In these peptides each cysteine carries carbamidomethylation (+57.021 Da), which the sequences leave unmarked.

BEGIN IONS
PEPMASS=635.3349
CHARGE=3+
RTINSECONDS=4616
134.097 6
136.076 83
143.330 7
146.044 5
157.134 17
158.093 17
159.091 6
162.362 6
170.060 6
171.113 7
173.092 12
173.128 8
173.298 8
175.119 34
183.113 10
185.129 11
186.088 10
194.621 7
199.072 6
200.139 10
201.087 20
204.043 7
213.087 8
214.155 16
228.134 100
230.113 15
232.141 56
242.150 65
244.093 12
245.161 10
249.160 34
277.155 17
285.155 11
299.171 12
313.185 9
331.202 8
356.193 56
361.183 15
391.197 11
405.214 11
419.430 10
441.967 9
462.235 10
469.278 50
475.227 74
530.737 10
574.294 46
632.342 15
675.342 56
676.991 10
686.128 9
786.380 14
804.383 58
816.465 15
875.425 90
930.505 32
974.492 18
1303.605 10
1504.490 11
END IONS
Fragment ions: 175.119 = y1 +R, 232.141 = y2 +G, 361.183 = y3 +E, 475.227 = y4 +N, 574.294 = y5 +V, 675.342 = y6 +T, 804.383 = y7 +E, 875.425 = y8 +A, 974.492 = y9 +V, 228.134 = b2 +(+43.01)-AI, 356.193 = b3 +Q, 469.278 = b4 +L, 632.342 = b5 +Y, 930.505 = b8 +LNA, 158.093 = y1-NH3, 786.380 = y7-H2O, 200.139 = a2, 171.113 = internal-AV, 173.092 = internal-AE-CO, 186.088 = internal-NA, 201.087 = internal-AE, 214.155 = internal-IQ-CO, 242.150 = internal-IQ, 244.093 = internal-NE, 249.160 = internal-LY-CO, 277.155 = internal-LY, 285.155 = internal-NAV, 299.171 = internal-LNA, 391.197 = internal-YLN, 405.214 = internal-QLY, 462.235 = internal-YLNA, 136.076 = Imm-Y
Interpretation: (+43.01)-AIQLYLNAVAETVNEGR
Posterior probability: 0.90
Theoretical neutral mass: 1902.9799 Da | Bonds covered: 13 of 16 | Residues whose order the peaks leave open: A1-I2, L6-A8

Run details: The biological source of the sample is Vibrio anguillarum. Proteins were digested with trypsin. Mass spectrometer: Q Exactive. Fragmentation method: HCD.